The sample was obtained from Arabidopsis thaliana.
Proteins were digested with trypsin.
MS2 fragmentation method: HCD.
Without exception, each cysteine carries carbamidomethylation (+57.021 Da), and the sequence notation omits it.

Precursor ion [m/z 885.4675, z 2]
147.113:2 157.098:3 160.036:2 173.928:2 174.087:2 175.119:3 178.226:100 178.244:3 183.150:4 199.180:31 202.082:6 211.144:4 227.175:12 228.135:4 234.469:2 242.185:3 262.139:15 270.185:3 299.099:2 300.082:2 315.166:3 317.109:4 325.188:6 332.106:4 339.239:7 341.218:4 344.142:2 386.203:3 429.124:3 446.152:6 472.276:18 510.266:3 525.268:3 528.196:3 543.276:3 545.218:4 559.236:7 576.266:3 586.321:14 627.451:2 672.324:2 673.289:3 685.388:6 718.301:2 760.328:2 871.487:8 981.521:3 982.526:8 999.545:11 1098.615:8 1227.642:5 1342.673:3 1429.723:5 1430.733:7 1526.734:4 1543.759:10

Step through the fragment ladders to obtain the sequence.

The precursor is at m/z 885.4675, its charge is 2+, and its neutral mass is 1768.920 Da.

Series: y; read from: C-terminus; start: water plus a proton (19.018):
y2 262.139: +243.121 = possibly D + K, or R + S
y4 472.276: +210.137 = possibly L/I + P
y5 586.321: +114.045 = N
y6 685.388: +99.067 = V
y? 871.487: +186.099 = possibly W, or S + V
y? 999.545: +128.058 = Q
y? 1098.615: +99.070 = V
y? 1342.673: +244.058 = possibly D + E
y? 1429.723: +87.050 = S
y? 1543.759: +114.036 = N
From the last y ion to the intact peptide (MH+): 226.17 = tentatively L/I + L/I

For the b series, read from the N-terminus and start from a proton (1.007):
b2 227.175: +226.168 = tentatively L/I + L/I
b3 341.218: +114.043 = N
b5 543.276: +202.058 = possibly A + M, or D + S
b6 672.324: +129.048 = E

From b 543.276, y 1342.673 and the neutral mass: 115.01 = D

Sequence with mass gaps: [226.168 Da]NSDEVQ[186.099 Da]VN[210.137 Da][243.121 Da].

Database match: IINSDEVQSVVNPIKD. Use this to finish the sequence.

The gap of 226.168 is II, calculated 226.168.
The gap of 186.099 is SV, calculated 186.100.
The gap of 210.137 is PI, calculated 210.137.
The gap of 243.121 is KD, calculated 243.122.
The peptide's calculated mass is 1768.921 Da.

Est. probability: 99%
Assigned peaks:
174.087: int(NS-28)
183.150: int(PI-28)
199.180: a2
202.082: int(NS)
211.144: int(PI)
227.175: b2
228.135: int(IN)
242.185: int(IK)
262.139: y2
299.099: int(NSD-18)
315.166: int(INS)
317.109: int(NSD)
325.188: int(NPI)
332.106: int(SDE)
339.239: int(PIK)
341.218: b3
344.142: int(DEV)
446.152: int(NSDE)
472.276: y4
525.268: b5-18
543.276: b5
586.321: y5
672.324: b6
685.388: y6
871.487: y8
982.526: y9-17
999.545: y9
1098.615: y10
1342.673: y12
1429.723: y13
1430.733: y13 isotope
1526.734: y14-17
1543.759: y14